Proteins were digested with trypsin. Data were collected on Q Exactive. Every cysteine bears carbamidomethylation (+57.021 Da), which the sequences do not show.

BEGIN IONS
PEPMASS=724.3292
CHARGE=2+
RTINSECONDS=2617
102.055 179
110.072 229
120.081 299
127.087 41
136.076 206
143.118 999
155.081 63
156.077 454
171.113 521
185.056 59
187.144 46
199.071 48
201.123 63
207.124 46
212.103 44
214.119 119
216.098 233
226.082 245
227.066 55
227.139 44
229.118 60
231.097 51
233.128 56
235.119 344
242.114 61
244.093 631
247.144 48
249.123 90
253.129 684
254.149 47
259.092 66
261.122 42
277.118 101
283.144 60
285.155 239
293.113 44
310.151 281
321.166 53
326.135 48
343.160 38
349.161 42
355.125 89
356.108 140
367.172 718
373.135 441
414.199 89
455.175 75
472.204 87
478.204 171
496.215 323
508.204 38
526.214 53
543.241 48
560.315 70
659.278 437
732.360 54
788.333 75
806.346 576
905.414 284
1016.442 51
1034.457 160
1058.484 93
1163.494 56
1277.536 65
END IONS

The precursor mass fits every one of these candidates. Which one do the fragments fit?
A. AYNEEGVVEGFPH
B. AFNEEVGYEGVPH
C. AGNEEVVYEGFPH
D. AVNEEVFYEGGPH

D (AVNEEVFYEGGPH).

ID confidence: 99%
Fragment assignments:
143.118 → a2
367.172 → y4
253.129 → y2
244.093 → internal NE
806.346 → y7
171.113 → b2
156.077 → y1
373.135 → internal NEE
659.278 → y6
235.119 → y2-18
496.215 → y5
120.081 → Imm-F
905.414 → y8
310.151 → y3
226.082 → internal NE-18
285.155 → b3
216.098 → internal NE-28
110.072 → Imm-H
136.076 → Imm-Y
102.055 → Imm-E
478.204 → y5-18
1034.457 → y9
214.119 → internal VN
414.199 → b4
355.125 → internal NEE-18
472.204 → internal VNEE
788.333 → y7-18
259.092 → internal EE
1277.536 → y11
201.123 → internal EV-28
155.081 → internal GP
229.118 → internal EV
1163.494 → y10
526.214 → b5-17
1016.442 → y9-18
231.097 → internal EE-28
543.241 → b5
247.144 → internal VF
293.113 → internal YE
212.103 → internal GGP
349.161 → y4-18
127.087 → internal GP-28
343.160 → internal VNE